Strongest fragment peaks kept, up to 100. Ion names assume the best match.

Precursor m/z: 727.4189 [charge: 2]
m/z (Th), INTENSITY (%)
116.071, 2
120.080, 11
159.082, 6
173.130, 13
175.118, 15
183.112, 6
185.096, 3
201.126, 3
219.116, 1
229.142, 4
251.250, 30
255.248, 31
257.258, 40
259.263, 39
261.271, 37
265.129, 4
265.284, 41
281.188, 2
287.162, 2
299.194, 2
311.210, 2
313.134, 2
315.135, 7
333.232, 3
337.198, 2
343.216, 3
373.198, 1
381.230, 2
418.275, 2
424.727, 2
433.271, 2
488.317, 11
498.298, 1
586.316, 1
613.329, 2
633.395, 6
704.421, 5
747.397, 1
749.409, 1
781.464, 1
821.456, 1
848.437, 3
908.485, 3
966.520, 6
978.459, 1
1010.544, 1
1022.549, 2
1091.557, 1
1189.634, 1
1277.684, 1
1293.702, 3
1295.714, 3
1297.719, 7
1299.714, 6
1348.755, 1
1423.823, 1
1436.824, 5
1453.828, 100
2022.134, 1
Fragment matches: 175.118 y(1); 488.317 y(4); 821.456 y(7); 908.485 y(8); 433.271 b(1); 633.395 b(3); 704.421 b(4); 966.520 b(6); 586.316 y(5)-NH3; 1453.828 p; 120.080 imm. F
Candidates, best first:
* (+304.21)-QLSAFDISLR: 0.90
PTMs: a TMTpro tag on the N-terminus | Chemical formula: C59[13C]7H109N15[15N]2O19 | Calculated monoisotopic mass: 1452.8261 Da | Explained intensity: 33% | Cleavages seen: 6 of 9 | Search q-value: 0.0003 | Neutral mass: 1452.823 Da | Order not shown by the fragments: F5-D6, I7-L9

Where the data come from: Sample origin: Cricetulus griseus. Sample details: run type: fraction series; strain: CHO-K1 GS; material: cells; extract: tryptic peptides, high pH reversed-phase fraction; fraction: fraction 3. Protease: trypsin. Run on timsTOF Pro.